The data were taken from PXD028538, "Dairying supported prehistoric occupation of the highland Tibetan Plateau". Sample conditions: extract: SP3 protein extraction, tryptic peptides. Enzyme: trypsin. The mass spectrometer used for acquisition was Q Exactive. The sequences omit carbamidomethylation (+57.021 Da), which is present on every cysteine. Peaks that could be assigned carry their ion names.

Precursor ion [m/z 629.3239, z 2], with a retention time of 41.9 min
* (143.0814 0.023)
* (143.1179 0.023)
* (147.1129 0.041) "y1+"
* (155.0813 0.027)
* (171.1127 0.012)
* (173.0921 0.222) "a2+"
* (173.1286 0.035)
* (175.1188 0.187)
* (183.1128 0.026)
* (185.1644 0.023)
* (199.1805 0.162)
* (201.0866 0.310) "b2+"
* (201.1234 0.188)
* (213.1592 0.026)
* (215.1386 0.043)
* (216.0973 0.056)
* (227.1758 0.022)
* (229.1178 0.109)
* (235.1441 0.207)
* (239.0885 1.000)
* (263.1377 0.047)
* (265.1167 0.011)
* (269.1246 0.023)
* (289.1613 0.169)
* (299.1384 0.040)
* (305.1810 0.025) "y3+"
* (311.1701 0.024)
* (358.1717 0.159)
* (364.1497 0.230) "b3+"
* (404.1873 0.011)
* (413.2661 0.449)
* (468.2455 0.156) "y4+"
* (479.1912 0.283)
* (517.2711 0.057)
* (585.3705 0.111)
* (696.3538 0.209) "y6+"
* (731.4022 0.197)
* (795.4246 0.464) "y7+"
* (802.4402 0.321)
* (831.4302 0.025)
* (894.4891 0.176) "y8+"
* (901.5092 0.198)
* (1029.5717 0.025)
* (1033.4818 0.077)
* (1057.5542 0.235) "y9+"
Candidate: AEYVVEVYGTK
Assignment confidence: very high, 99%
Mods: none
Chemical formula: C58H88N12O19
Theoretical neutral mass: 1256.6289 Da
Error: +3.5 ppm
Share of listed intensity explained: 32%
Bonds covered: 7 of 10
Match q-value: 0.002
Neutral mass: 1256.633 Da